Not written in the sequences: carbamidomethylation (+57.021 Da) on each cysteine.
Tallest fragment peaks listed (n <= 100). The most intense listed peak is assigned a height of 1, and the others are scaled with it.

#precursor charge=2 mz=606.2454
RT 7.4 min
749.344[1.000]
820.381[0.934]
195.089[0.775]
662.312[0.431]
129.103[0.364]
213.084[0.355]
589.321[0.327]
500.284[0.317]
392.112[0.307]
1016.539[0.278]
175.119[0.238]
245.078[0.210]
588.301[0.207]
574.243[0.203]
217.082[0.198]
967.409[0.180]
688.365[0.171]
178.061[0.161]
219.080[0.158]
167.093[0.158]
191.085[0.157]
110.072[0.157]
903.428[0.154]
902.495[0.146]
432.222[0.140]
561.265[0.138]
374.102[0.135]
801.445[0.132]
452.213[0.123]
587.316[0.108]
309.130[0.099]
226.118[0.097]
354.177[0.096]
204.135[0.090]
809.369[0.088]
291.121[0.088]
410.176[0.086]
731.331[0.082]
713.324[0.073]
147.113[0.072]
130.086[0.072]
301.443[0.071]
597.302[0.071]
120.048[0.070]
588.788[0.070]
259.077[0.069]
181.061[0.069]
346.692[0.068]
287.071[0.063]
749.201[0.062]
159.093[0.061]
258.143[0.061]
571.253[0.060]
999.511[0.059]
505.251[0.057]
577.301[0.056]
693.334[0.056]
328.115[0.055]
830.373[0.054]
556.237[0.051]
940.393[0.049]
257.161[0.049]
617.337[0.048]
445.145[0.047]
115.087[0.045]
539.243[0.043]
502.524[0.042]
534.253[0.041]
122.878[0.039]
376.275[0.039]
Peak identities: y1 +R 175.119, y3 +QE 432.222, y4 +E 561.265, y5 +T 662.312, y6 +S 749.344, y7 +A 820.381, y8 +M[+15.9949] 967.409, b2 +DE 245.078, b3 +M[+15.9949] 392.112, y6-H2O 731.331, b3-CH4SO 328.115, b3-H2O 374.102, b4-H2O 445.145, a2 217.082
Sequence: DEM[+15.9949]ASTEQER (very high)
Error: -0.8 ppm
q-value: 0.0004
Observed mass: 1210.476 Da
Likely also present: GHNTITSPQQK [z=2] - y1 147.113, b2 195.089, b3 309.130, b4 410.176, y4 500.284, y5 587.316, y6 688.365, y7 801.445, y8 902.495, y9 1016.539

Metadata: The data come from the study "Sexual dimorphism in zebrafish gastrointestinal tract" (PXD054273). Sample species: Danio rerio. Label-free proteomics of the zebrafish gastrointestinal tract to identify proteins underlying sexual dimorphism in digestion, absorption and drug metabolism. The sample: material: gastrointestinal tract. Proteins were digested with trypsin. Spectra were acquired by HCD fragmentation; the instrument was Q Exactive HF.